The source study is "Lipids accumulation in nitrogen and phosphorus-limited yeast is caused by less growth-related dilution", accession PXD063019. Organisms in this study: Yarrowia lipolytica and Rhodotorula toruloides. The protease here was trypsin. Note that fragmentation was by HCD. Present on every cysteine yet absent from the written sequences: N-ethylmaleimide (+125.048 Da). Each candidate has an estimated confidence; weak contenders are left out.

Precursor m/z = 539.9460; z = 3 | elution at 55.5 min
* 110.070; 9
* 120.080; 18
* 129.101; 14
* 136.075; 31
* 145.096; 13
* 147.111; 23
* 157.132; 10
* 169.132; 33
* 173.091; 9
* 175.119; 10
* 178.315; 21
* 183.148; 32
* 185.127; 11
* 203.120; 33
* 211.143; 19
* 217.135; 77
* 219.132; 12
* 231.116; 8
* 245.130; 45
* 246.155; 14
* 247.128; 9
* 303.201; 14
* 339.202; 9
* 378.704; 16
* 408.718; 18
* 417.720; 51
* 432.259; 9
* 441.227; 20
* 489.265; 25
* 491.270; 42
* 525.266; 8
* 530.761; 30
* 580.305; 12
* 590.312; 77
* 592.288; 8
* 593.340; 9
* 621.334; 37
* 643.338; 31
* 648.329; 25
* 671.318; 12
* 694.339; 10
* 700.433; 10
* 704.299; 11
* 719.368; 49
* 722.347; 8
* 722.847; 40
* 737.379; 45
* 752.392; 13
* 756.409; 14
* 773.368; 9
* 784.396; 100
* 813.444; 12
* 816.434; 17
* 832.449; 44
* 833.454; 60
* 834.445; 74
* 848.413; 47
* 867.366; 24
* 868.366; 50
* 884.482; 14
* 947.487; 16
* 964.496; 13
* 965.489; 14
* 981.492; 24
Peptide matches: {"LAVHAEYPFTADGVK": "70%", "LAVHAEYPFSAEGVK": "30%"}
Annotated peaks (top candidate): 110.07: H immonium; 120.08: F immonium; 129.10: y1-18; 136.08: Y immonium; 147.11: y1; 157.13: a2; 185.13: b2; 303.20: y3; 408.72: y8-18^2+; 417.72: y8^2+; 441.23: b8^2+; 489.27: y5; 590.31: y6; 593.34: a6; 621.33: b6; 719.37: y7-18; 737.38: y7; 784.40: b7